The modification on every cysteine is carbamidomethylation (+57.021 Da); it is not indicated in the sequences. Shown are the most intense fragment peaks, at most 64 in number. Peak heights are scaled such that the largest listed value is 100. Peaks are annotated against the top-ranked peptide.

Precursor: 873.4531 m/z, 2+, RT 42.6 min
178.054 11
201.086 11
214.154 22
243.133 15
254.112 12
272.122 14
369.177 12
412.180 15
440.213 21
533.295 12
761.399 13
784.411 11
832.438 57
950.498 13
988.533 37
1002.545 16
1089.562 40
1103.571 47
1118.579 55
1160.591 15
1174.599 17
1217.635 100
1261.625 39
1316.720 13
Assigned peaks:
| m/z | ion |
|---|---|
| 533.295 | y(5) |
| 761.399 | y(7) |
| 832.438 | y(8) |
| 1002.545 | y(10) |
| 1089.562 | y(11) |
| 1217.635 | y(13) |
| 1316.720 | y(14) |
| 201.086 | b(2) |
| 272.122 | b(3) |
| 254.112 | b(3)-H2O |
| 412.180 | b(5)-H2O |
What it could be: {"EAAASVGASGLALDVTDAK": "confident, 99%"}
Modifications: none
Error: +4.2 ppm
Explained intensity: 49%
Measured neutral mass: 1744.892 Da

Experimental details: Sampled organism(s): Amycolatopsis mediterranei S699. Sample conditions: material: cells. Digestion enzyme: trypsin. Measured on Q Exactive.